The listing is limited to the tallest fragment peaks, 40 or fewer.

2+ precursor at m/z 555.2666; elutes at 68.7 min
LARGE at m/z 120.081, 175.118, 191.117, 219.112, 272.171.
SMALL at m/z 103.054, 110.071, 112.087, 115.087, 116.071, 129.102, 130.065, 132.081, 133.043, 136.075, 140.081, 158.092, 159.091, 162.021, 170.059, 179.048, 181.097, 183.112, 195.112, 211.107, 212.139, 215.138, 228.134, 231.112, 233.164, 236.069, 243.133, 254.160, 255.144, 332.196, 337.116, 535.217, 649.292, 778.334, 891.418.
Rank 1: AFIEFDDPR
Confidence: 99%
Alternatives: n/a
PTMs: none | Molecular formula: C51H72N12O16 | Theoretical neutral mass: 1108.5189 Da | Matched intensity: 76% | Backbone bonds with an ion: 5 of 8
Interpreted peaks: y1 (175.118); y2 (272.171); y5 (649.292); y6 (778.334); y7 (891.418); b2 (219.112); b3 (332.196); y1-NH3 (158.092); y2-H2O (254.160); y2-NH3 (255.144); a2 (191.117); int(IE-CO) (215.138); int(IE) (243.133); imm(R-NH3) (112.087); imm(F) (120.081)

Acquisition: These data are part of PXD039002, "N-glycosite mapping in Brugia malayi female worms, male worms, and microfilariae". Sample origin: Brugia malayi. Cleaved with trypsin. Acquisition: HCD on Q Exactive.